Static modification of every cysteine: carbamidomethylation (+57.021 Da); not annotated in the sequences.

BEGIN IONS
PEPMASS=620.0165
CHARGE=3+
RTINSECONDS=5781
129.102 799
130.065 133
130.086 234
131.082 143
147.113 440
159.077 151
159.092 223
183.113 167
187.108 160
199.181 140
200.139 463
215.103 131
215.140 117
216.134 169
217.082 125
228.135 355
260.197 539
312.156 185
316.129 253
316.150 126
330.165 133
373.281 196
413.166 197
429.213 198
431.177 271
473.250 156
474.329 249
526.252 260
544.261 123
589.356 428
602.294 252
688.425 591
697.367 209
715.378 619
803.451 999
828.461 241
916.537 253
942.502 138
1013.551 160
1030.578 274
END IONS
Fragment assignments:
147.113 → y1
260.197 → y2
373.281 → y3
474.329 → y4
589.356 → y5
688.425 → y6
803.451 → y7
916.537 → y8
1030.578 → y9
159.077 → b2
473.250 → b4
602.294 → b5
715.378 → b6
828.461 → b7
942.502 → b8
129.102 → y1-H2O
130.086 → y1-NH3
1013.551 → y9-NH3
697.367 → b6-H2O
131.082 → a2
187.108 → int DV-CO
200.139 → int LN-CO
215.103 → int DV
215.140 → int TI
216.134 → int SK
217.082 → int DT
228.135 → int LN
312.156 → int DTI-H2O
316.129 → int WE
316.150 → int VDT
330.165 → int DTI
429.213 → int WEL
431.177 → int DVDT
159.092 → imm(W)
Rank 1: ASKWELLNLDVDTILK
Estimated probability: 0.99
Molecular formula: C85H140N20O26
Calculated monoisotopic mass: 1857.0248 Da
Explained intensity: 91%
Neutral mass: 1857.028 Da
Order taken from the database: A1-S2, K3-W4

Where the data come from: The peptides come from proteins digested with trypsin. Acquisition was done on Q Exactive.